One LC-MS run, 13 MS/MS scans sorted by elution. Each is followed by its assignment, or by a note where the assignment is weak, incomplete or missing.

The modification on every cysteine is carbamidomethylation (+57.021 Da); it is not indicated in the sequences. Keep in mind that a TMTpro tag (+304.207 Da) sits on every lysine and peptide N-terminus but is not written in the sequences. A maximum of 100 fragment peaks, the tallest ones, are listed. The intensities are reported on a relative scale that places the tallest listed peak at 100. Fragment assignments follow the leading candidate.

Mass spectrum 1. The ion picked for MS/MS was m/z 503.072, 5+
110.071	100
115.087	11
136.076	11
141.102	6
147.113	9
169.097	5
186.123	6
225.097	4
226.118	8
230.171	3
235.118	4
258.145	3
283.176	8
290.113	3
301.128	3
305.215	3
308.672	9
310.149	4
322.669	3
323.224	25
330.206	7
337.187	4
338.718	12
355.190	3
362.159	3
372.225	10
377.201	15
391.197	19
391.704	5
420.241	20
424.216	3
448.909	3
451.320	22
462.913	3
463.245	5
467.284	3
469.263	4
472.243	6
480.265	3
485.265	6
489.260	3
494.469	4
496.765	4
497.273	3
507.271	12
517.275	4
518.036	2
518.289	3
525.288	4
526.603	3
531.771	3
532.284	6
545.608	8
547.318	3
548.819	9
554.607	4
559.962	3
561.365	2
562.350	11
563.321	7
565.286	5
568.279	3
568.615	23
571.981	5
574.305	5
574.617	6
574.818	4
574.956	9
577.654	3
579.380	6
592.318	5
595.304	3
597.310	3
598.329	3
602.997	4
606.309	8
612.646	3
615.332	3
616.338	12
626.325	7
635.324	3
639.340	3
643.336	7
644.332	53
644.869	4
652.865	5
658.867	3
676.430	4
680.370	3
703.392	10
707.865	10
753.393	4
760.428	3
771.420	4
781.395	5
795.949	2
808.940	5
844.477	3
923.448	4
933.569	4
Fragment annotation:
- 451.320: y1+ +K
- 579.380: y2+ +Q
- 676.430: y3+ +P
- 338.718: y3++
- 933.569: y6+ +GSL
- 467.284: y6++
- 548.819: y7++ +Y
- 652.865: y9++ +AH
- 703.392: y10++ +T
- 469.263: y10+++
- 577.654: y13+++ +PAR[+0.9840]
- 420.241: b1+ +D
- 507.271: b2+ +S
- 644.332: b3+ +H
- 322.669: b3++
- 781.395: b4+ +H
- 391.197: b4++
- 612.646: b14+++
- 561.365: y2-H2O+
- 562.350: y2-NH3+
- 330.206: y3-NH3++
- 808.940: y12-NH3++
- 489.260: b2-H2O+
- 626.325: b3-H2O+
- 595.304: b8-H2O++
- 616.338: a3+
- 753.393: a4+
- 141.102: int. PA-CO
- 169.097: int. PA
- 225.097: int. SH
- 226.118: int. PQ
- 235.118: int. HP
- 258.145: int. GSL
- 301.128: int. HY
- 310.149: int. TAH
- 362.159: int. SHH
- 635.324: int. PAR[+0.9840]TAH
- 110.071: immonium H
- 136.076: immonium Y
- 305.215: tag ion
What it could be:
#1 DSHHPAR[+0.9840]TAHYGSLPQK: 0.45
#2 DSHHPARTAHYGSLPQK at M+1: 0.35
A deamidated peptide is hard to tell from a heavier isotope of the unmodified one.
Protein's organism: Homo sapiens

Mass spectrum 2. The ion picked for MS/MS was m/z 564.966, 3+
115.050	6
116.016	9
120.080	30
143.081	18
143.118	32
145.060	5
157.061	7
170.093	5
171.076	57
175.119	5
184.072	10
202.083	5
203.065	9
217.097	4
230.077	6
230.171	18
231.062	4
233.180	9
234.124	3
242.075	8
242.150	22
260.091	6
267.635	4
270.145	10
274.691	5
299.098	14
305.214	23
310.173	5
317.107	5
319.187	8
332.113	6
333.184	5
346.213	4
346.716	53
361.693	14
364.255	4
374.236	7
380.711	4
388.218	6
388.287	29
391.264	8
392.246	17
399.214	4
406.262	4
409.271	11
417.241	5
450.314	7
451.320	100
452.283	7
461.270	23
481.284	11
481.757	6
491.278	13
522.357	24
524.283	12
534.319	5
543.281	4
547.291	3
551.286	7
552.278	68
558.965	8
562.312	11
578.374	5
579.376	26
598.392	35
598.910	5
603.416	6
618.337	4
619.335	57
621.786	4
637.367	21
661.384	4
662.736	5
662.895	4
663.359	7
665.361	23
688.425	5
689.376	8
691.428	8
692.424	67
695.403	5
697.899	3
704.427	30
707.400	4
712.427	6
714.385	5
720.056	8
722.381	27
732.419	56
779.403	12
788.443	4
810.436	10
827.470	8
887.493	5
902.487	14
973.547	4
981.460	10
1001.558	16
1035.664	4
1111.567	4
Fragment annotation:
- 451.320: y1+ +K
- 598.392: y2+ +F
- 712.427: y3+ +N
- 392.246: b1+ +S
- 552.278: b2+ +C
- 665.361: b3+ +L
- 722.381: b4+ +G
- 779.403: b5+ +G
- 981.460: b7+ +SD
- 695.403: y3-NH3+
- 810.436: y4-NH3+
- 562.312: y8-H2O++
- 364.255: a1+
- 524.283: a2+
- 637.367: a3+
- 558.965: precursor-H2O+++
- 184.072: int. GGS-H2O
- 202.083: int. GGS
- 299.098: int. SDN-H2O
- 317.107: int. SDN
- 120.080: immonium F
- 305.214: tag ion
What it could be:
#1 SCLGGSDNFK: 0.99
Mods: only the fixed ones
Explained intensity: 33%
Protein's organism: Homo sapiens
Order not shown by the fragments: S6-D7

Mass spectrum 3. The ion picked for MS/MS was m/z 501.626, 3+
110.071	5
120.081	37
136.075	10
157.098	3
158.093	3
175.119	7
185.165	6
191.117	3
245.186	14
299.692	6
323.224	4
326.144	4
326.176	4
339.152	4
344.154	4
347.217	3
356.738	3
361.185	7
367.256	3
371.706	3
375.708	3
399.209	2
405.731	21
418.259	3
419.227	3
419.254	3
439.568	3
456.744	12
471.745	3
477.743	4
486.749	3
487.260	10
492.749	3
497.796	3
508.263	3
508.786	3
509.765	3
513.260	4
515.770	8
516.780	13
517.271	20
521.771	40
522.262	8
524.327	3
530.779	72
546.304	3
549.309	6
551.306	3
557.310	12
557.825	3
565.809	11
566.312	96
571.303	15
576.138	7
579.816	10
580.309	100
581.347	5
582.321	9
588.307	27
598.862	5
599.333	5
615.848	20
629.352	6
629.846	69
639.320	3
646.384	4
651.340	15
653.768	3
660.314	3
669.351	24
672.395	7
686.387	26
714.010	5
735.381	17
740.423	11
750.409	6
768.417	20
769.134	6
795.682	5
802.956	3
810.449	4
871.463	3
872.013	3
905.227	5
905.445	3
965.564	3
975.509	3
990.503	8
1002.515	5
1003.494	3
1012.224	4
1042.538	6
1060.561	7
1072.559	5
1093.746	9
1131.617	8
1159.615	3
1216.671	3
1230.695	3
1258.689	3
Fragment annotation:
- 245.186: y2+ +LL
- 1042.538: y9+
- 299.692: b2++ +RH
- 810.449: b4+ +PD
- 405.731: b4++
- 487.260: b5++ +Y
- 1060.561: b6+ +S
- 530.779: b6++
- 1159.615: b7+ +V
- 580.309: b7++
- 1258.689: b8+ +V
- 629.846: b8++
- 686.387: b9++ +L
- 581.347: b2-NH3+
- 521.771: b6-H2O++
- 522.262: b6-NH3++
- 571.303: b7-H2O++
- 1131.617: a7+
- 1230.695: a8+
- 110.071: immonium H
- 136.075: immonium Y
What it could be:
#1 RHPDYSVVLL: 0.99
Mods: only the fixed ones
Explained intensity: 42%
Protein's organism: Homo sapiens
Order not shown by the fragments: P3-D4

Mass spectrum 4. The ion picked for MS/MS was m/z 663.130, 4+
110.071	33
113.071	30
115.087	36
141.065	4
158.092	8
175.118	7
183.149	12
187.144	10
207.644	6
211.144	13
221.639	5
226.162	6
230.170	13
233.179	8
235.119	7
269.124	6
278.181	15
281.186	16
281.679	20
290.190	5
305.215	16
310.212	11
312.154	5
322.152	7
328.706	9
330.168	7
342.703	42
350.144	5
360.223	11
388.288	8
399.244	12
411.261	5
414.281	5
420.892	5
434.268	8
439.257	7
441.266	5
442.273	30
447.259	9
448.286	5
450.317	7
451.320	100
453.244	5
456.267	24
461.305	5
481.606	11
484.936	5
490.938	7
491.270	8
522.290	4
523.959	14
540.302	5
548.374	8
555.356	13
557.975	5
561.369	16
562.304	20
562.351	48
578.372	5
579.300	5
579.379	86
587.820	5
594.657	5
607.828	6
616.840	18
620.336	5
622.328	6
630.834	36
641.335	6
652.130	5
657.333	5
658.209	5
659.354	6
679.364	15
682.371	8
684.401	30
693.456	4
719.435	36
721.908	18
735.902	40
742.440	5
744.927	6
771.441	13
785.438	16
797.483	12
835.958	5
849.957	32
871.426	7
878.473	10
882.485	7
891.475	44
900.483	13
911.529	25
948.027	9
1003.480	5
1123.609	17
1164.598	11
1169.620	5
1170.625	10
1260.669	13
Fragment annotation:
- 451.320: y1+ +K
- 226.162: y1++
- 579.379: y2+ +Q
- 290.190: y2++
- 360.223: y6+++
- 442.273: b1+ +H
- 221.639: b1++
- 555.356: b2+ +L
- 278.181: b2++
- 684.401: b3+ +E
- 342.703: b3++
- 797.483: b4+ +I
- 399.244: b4++
- 911.529: b5+ +N
- 456.267: b5++
- 1123.609: b7+ +PD
- 562.304: b7++
- 1260.669: b8+ +H
- 630.834: b8++
- 420.892: b8+++
- 679.364: b9++ +P
- 453.244: b9+++
- 735.902: b10++ +I
- 490.938: b10+++
- 785.438: b11++ +V
- 523.959: b11+++
- 849.957: b12++ +E
- 900.483: b13++ +T
- 561.369: y2-H2O+
- 562.351: y2-NH3+
- 281.679: y2-NH3++
- 447.259: b5-H2O++
- 622.328: b8-NH3++
- 891.475: b13-H2O++
- 948.027: b14-H2O++
- 414.281: a1+
- 183.149: int. PI-CO
- 211.144: int. PI
- 235.119: int. HP
- 310.212: int. PIV
- 312.154: int. VET-H2O
- 330.168: int. VET
- 350.144: int. PDH
- 439.257: int. PIVE
- 540.302: int. PIVET
- 659.354: int. PDHPIV
- 110.071: immonium H
- 305.215: tag ion
- 491.270: b10+++ iso1
What it could be:
#1 HLEINPDHPIVETLRQK at M+2: 0.65
#2 HLEINPDHPIVETLRQ[+0.9840]K at M+1: 0.25
A deamidated peptide is hard to tell from a heavier isotope of the unmodified one.
Protein's organism: Homo sapiens

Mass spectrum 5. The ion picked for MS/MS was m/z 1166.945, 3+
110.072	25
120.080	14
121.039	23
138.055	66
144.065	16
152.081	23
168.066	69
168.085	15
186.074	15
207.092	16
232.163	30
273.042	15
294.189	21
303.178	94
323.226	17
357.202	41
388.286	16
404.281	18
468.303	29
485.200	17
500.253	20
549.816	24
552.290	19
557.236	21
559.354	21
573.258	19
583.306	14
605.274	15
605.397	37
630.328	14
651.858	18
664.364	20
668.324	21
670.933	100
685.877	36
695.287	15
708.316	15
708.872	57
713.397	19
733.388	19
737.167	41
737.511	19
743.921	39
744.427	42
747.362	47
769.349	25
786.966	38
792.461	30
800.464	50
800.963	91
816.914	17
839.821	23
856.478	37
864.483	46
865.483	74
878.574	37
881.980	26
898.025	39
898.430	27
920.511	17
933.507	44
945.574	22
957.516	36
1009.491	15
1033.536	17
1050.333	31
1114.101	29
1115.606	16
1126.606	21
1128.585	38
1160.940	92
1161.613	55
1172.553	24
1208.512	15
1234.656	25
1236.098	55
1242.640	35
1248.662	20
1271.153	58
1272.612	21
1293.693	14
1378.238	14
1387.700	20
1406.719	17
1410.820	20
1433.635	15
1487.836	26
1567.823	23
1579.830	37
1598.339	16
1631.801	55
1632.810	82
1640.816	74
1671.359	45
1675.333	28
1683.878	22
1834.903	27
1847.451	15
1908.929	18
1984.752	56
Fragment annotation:
- 303.178: y2+ +QR
- 957.516: y8+
- 1242.640: y11+ +GEV
- 1631.801: y14+ +PEY
- 737.511: b1+ +K
- 743.921: b8++
- 800.464: b9++ +I
- 933.507: b11++ +EH
- 1387.700: y12-H2O+
- 549.816: b4-NH3++
- 685.877: b7-NH3++
- 856.478: b10-NH3++
- 110.072: immonium H
- 120.080: immonium F
- 744.427: b8++ iso1
- 800.963: b9++ iso1
- 1632.810: y14+ iso1
What it could be:
#1 KFACNGTVIEHPEYGEVIQLQGDQR at M+2: 0.70

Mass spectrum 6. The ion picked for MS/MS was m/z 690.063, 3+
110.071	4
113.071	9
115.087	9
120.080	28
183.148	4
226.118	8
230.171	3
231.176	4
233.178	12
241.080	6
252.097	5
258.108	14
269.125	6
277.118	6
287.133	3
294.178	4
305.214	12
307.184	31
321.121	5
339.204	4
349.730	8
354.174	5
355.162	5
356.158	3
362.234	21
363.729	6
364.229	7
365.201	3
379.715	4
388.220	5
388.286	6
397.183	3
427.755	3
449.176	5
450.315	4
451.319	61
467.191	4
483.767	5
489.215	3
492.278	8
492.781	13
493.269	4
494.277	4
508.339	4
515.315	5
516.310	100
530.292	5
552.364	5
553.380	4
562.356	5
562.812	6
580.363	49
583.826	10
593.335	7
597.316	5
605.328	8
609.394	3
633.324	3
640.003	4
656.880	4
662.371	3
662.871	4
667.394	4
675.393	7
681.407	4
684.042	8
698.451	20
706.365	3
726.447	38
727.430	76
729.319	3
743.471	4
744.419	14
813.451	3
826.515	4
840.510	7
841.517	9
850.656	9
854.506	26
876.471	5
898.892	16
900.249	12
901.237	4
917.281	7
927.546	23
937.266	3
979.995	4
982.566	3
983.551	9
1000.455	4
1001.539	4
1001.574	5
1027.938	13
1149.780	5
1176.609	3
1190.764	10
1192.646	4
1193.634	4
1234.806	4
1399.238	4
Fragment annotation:
- 451.319: y1+ +K
- 580.363: y2+ +E
- 727.430: y3+ +F
- 840.510: y4+ +L
- 927.546: y5+ +S
- 362.234: b1+ +G
- 516.310: b3+ +PG
- 726.447: b5+ +PL
- 854.506: b6+ +Q
- 983.551: b7+ +E
- 562.356: y2-H2O+
- 662.371: y8-NH3++
- 605.328: b9-NH3++
- 698.451: a5+
- 826.515: a6+
- 258.108: int. QE
- 277.118: int. FE
- 339.204: int. PLQ
- 120.080: immonium F
- 305.214: tag ion
- 662.871: y8-NH3++ iso1
- 841.517: y4+ iso1
What it could be:
#1 GPGPLQERSLFEK at M+2: 0.85
Mods: only the fixed ones
Explained intensity: 53%
Protein's organism: Homo sapiens
Order not shown by the fragments: P2-G3, P4-L5

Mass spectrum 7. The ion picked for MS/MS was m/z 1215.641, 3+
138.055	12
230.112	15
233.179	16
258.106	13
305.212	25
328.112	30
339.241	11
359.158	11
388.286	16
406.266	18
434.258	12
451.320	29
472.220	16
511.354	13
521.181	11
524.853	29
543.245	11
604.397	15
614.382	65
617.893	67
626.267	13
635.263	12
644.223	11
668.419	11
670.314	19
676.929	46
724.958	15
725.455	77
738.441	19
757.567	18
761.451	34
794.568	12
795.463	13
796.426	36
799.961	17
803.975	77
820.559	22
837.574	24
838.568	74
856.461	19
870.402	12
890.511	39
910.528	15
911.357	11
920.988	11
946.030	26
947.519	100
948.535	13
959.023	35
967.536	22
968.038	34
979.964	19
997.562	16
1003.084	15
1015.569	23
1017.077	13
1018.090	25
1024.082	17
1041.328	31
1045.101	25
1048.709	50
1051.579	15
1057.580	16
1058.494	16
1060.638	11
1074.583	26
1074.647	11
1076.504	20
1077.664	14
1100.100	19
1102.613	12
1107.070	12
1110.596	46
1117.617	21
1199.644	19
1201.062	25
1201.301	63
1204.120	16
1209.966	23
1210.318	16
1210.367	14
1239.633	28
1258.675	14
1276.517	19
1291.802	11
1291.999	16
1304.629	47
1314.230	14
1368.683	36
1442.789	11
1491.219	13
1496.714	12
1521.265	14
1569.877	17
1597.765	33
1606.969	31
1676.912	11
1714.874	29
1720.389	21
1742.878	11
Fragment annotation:
- 451.320: y1+ +K
- 614.382: y2+ +Y
- 761.451: y3+ +F
- 890.511: y4+ +E
- 947.519: y5+ +G
- 1110.596: y6+ +Y
- 1239.633: y7+ +E
- 1368.683: y8+ +E
- 1496.714: y9+ +Q
- 1597.765: y10+ +T
- 406.266: b1+ +T
- 838.568: b2+ +K
- 1048.709: b4+ +PI
- 524.853: b4++
- 617.893: b5++ +W
- 668.419: b6++ +T
- 1606.969: b8+ +RN[+0.9840]
- 803.975: b8++
- 967.536: b11++ +PDD
- 1024.082: b12++ +I
- 1074.583: b13++ +T
- 820.559: b2-H2O+
- 795.463: b8-NH3++
- 959.023: b11-NH3++
- 1015.569: b12-NH3++
- 1258.675: b16-H2O++
- 230.112: int. TQ
- 328.112: int. N[+0.9840]PD
- 359.158: int. TQE
- 968.038: b11++ iso1
What it could be:
#1 TKPIWTRN[+0.9840]PDDITQEEYGEFYK at M+1: 0.90
Mods: deamidation on N8
Explained intensity: 44%
Protein's organism: Homo sapiens
Order not shown by the fragments: P3-I4, R7-N8, P9-D11

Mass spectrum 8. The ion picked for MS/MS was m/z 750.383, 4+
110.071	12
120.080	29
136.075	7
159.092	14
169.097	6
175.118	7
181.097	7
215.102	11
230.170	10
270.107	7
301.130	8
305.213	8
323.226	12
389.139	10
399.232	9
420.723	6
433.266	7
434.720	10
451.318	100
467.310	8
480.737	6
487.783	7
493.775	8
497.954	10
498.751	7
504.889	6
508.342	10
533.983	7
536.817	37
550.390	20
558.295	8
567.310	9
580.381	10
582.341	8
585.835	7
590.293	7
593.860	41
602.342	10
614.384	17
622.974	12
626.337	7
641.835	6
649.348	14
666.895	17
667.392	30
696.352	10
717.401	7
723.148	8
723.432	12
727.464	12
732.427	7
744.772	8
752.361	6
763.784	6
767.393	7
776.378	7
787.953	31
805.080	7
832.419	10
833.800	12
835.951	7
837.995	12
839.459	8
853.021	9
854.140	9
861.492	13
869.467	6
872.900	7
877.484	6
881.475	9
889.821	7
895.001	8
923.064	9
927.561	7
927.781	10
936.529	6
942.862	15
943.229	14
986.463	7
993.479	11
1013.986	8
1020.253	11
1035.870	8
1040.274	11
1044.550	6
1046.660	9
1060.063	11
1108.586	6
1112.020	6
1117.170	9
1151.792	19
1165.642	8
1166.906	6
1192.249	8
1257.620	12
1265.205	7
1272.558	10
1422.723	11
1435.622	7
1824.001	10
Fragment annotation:
- 451.318: y1+ +K
- 614.384: y2+ +Y
- 727.464: y3+ +I
- 567.310: b2+ +FD
- 696.352: b3+ +E
- 767.393: b4+ +A
- 986.463: b15++
- 120.080: immonium F
- 136.075: immonium Y
- 159.092: immonium W
- 305.213: tag ion
What it could be:
#1 FDEATQLRGGSFENN[+0.9840]WNIYK: 0.30
#2 FDEATQLRGGSFEN[+0.9840]NWNIYK: 0.30
#3 FDEATQLRGGSFENNWN[+0.9840]IYK: 0.15

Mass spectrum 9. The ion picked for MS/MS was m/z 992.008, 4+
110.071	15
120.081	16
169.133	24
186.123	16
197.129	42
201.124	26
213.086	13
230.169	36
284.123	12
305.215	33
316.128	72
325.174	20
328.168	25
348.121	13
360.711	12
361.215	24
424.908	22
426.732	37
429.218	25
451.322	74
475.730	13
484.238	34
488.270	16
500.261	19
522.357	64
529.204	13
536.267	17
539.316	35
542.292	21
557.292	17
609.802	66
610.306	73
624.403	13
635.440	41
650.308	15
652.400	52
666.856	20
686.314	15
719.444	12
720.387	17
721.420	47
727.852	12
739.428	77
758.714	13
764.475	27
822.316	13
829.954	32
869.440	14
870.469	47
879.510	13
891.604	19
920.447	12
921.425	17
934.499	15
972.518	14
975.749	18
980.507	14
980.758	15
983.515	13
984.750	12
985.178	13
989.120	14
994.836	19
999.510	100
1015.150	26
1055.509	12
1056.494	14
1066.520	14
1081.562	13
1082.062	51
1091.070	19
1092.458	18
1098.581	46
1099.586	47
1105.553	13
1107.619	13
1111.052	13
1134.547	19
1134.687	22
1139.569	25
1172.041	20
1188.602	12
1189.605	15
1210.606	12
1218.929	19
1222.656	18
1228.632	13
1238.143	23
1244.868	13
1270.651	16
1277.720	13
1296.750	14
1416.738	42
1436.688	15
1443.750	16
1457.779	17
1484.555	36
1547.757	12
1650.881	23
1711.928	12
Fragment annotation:
- 451.322: y1+ +K
- 522.357: y2+ +A
- 635.440: y3+ +L
- 764.475: y4+ +E
- 879.510: y5+ +D
- 1107.619: y7+ +VE
- 1222.656: y8+ +D
- 1105.553: y14++
- 539.316: b2+ +SF
- 652.400: b3+ +I
- 739.428: b4+ +S
- 870.469: b5+ +M
- 999.510: b6+ +E
- 1098.581: b7+ +V
- 721.420: b4-H2O+
- 1228.632: b17-H2O++
- 624.403: a3+
- 348.121: int. SME
- 720.387: int. N[+0.9840]GKD
- 110.071: immonium H
- 120.081: immonium F
- 305.215: tag ion
- 1099.586: b7+ iso1
What it could be:
#1 SFISMEVPVM[+15.9949]VVN[+0.9840]GKDDMHDVEDELAK at M+1: 0.90
Mods: oxidation on M10 and deamidation on N13
Explained intensity: 34%
Protein's organism: Homo sapiens
Order not shown by the fragments: S1-F2, P8-N13, G14-H19, V21-E22

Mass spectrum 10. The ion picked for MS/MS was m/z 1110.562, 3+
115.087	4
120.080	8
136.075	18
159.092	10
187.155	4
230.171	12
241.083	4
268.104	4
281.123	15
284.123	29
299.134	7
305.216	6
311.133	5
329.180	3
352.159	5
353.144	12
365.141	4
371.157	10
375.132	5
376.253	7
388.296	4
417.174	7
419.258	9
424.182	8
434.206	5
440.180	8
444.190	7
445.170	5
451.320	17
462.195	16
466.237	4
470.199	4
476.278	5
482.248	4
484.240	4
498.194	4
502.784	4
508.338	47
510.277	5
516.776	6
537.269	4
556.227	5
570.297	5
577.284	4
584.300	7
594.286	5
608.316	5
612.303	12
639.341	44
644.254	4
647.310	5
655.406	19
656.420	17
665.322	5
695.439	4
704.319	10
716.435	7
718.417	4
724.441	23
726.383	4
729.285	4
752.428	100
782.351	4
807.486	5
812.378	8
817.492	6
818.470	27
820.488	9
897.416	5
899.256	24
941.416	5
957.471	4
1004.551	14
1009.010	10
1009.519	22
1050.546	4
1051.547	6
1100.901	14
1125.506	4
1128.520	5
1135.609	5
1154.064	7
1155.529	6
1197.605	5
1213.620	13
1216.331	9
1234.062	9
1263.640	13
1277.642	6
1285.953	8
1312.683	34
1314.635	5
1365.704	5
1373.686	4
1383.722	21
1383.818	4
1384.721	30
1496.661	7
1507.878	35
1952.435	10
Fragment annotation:
- 451.320: y1+ +K
- 508.338: y2+ +G
- 655.406: y3+ +F
- 818.470: y4+ +Y
- 1004.551: y5+ +W
- 502.784: y5++
- 419.258: b1+ +N
- 476.278: b2+ +G
- 639.341: b3+ +Y
- 752.428: b4+ +I
- 1050.546: b7+ +PSN
- 1213.620: b8+ +Y
- 1312.683: b9+ +V
- 1383.722: b10+ +A
- 1365.704: b10-H2O+
- 281.123: int. PSN-H2O
- 284.123: int. PAD
- 299.134: int. PSN
- 329.180: int. SIQ
- 371.157: int. PADS
- 445.170: int. EEW
- 462.195: int. PSNY
- 484.240: int. PADSI
- 120.080: immonium F
- 136.075: immonium Y
- 159.092: immonium W
- 305.216: tag ion
- 1051.547: b7+ iso1
- 1384.721: b10+ iso1
What it could be:
#1 NGYIPSNYVAPADSIQAEEWYFGK at M+2: 0.90
#2 NGYIPSNYVAPADSIQ[+0.9840]AEEWYFGK at M+1: 0.10
A deamidated peptide is hard to tell from a heavier isotope of the unmodified one.
Mods: only the fixed ones
Explained intensity: 51%
Protein's organism: Homo sapiens
Order not shown by the fragments: P5-N7, P11-E19

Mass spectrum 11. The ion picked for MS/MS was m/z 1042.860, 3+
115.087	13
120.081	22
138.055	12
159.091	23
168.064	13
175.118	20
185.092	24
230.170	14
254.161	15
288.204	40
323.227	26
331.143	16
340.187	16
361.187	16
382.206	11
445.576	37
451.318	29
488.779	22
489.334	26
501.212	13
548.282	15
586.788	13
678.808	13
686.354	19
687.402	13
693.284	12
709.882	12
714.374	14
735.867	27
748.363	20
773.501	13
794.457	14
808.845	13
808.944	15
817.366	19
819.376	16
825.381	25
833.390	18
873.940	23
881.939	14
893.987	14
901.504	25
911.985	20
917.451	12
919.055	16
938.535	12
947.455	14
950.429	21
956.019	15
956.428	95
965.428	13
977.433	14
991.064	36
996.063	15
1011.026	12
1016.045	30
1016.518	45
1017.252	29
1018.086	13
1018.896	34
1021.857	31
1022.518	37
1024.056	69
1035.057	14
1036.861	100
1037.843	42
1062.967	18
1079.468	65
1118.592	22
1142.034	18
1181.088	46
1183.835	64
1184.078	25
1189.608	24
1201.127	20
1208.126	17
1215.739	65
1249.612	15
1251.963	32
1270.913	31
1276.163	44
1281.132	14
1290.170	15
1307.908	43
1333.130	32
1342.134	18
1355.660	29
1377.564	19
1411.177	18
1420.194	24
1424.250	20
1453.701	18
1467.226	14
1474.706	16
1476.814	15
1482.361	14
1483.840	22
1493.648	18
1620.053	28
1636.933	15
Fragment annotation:
- 175.118: y1+ +R
- 288.204: y2+ +L
- 548.282: y4+ +ME
- 748.363: y6+ +AE
- 950.429: y8+ +SD
- 1079.468: y9+ +E
- 1493.648: y12+ +WLD
- 825.381: y13++ +R
- 956.428: y15++ +FD
- 1333.130: y22++
- 1476.814: b10+
- 1024.056: b14++
- 1189.608: b17++ +ESD
- 1181.088: b17-NH3++
- 1281.132: b19-NH3++
- 1411.177: b21-NH3++
- 1467.226: b22-H2O++
- 817.366: int. PDFDRW
- 120.081: immonium F
- 159.091: immonium W
What it could be:
#1 RPLFLAPDFDRWLDESDAEMELR at M+1: 0.90
Mods: only the fixed ones
Explained intensity: 26%
Protein's organism: Homo sapiens
Order not shown by the fragments: P2-D8, F9-D10, W12-D14, S16-D17, A18-E19, M20-E21

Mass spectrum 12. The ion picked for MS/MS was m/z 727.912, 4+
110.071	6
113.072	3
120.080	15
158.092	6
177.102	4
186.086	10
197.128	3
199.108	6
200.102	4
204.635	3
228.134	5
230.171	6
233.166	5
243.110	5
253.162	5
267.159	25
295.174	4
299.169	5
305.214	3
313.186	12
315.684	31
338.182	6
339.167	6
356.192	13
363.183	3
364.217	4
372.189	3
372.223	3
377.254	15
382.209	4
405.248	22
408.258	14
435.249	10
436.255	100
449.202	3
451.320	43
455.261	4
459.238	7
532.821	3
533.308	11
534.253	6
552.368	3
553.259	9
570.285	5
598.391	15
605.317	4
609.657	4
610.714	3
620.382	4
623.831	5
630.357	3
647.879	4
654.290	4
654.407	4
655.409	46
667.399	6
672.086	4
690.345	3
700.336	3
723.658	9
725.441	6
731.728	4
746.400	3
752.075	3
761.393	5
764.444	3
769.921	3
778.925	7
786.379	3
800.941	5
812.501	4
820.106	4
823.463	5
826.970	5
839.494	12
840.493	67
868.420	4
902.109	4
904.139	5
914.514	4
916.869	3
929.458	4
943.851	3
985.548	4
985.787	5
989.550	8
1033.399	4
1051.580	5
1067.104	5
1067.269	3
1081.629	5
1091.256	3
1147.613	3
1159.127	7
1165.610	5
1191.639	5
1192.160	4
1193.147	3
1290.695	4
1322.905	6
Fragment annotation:
- 451.320: y1+ +K
- 598.391: y2+ +F
- 655.409: y3+ +G
- 1081.629: y8+
- 436.255: b1+ +M
- 533.308: b2+ +P
- 630.357: b3+ +P
- 840.493: b5+ +PL
- 647.879: b9++
- 778.925: b11++ +DF
- 823.463: y5-NH3+
- 769.921: b11-H2O++
- 1147.613: b20-NH3++
- 408.258: a1+
- 812.501: a5+
- 723.658: precursor-NH3++++
- 158.092: int. NA-CO
- 186.086: int. NA
- 199.108: int. PT
- 200.102: int. AGA
- 228.134: int. LN
- 243.110: int. NAG
- 299.169: int. ALN
- 313.186: int. LAGA
- 338.182: int. PTR[+0.9840]-H2O
- 356.192: int. PTR[+0.9840]
- 372.189: int. R[+0.9840]VD
- 405.248: int. PPPL
- 449.202: int. VDFS
- 455.261: int. PTR[+0.9840]V
- 570.285: int. PTR[+0.9840]VD
- 120.080: immonium F
- 305.214: tag ion
What it could be:
#1 MPPPLPTR[+0.9840]VDFSLAGALNAGFK: 0.30

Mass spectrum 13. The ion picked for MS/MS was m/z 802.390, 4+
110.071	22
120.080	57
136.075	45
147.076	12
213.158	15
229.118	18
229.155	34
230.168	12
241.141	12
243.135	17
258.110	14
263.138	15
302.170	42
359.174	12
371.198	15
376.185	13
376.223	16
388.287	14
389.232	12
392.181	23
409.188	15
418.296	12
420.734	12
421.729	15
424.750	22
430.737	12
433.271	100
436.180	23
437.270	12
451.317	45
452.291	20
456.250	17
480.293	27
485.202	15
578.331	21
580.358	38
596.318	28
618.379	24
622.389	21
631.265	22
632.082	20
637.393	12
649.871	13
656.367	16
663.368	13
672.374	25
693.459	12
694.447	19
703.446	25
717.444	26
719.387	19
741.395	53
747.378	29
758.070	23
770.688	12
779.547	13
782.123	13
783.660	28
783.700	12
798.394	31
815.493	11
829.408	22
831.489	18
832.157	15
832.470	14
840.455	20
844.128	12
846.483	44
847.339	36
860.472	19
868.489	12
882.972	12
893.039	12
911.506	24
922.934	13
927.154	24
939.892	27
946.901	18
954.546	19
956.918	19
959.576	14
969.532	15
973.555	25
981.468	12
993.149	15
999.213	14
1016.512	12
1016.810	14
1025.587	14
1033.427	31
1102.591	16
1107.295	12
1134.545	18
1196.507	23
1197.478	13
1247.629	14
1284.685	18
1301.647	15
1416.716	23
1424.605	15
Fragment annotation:
- 451.317: y1+ +K
- 580.358: y2+ +E
- 693.459: y3+ +L
- 954.546: y6+ +SSS
- 418.296: b1+ +L
- 578.331: b2+ +C
- 741.395: b3+ +Y
- 840.455: b4+ +V
- 911.506: b5+ +A
- 120.080: immonium F
- 136.075: immonium Y
What it could be:
#1 LCYVALDFEQ[+0.9840]EM[+15.9949]AMAASSSSLEK at M+1: 0.40
#2 LCYVALDFEQEMAM[+15.9949]AASSSSLEK at M+2: 0.25
#3 LCYVALDFEQEM[+15.9949]AMAASSSSLEK at M+2: 0.20
Protein's organism: Homo sapiens

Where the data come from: Sample source (organism): Homo sapiens. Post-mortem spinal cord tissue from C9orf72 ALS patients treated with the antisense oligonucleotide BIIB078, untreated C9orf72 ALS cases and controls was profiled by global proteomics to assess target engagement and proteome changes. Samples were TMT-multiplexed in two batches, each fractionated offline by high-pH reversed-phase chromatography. Sample details: run type: fraction series; material: spinal cord tissue; extract: high-pH reversed-phase peptide fraction; fraction: 86. Enzyme used for proteolysis: trypsin. Mass spectrometer: Orbitrap Astral. Fragmentation method: HCD.